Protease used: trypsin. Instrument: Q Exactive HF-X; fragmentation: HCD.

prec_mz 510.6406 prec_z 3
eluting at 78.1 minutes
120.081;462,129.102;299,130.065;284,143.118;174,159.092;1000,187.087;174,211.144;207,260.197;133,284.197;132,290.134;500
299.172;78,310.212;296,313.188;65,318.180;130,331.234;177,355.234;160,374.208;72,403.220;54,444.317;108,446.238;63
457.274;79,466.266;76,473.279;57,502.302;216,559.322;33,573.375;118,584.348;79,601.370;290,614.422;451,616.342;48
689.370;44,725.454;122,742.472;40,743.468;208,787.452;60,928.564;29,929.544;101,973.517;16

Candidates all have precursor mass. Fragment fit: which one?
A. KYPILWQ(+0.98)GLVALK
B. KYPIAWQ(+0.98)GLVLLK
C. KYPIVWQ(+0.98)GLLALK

C, which is KYPIVWQ(+0.98)GLLALK. Count the b and y ions that match: 3 for A, 2 for B and 10 for C.

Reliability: 99%
Fragment annotation: 129.102 is y1-H2O, 159.092 is imm(W), 211.144 is internal PI, 260.197 is y2, 284.197 is internal GLL, 310.212 is internal PIV, 331.234 is y3, 355.234 is internal GLLA, 374.208 is internal YPI, 444.317 is y4, 473.279 is internal YPIV, 502.302 is b4, 573.375 is a5, 584.348 is b5-NH3, 601.370 is b5, 614.422 is y6, 743.468 is y7, 787.452 is b6, 929.544 is y8, 973.517 is b8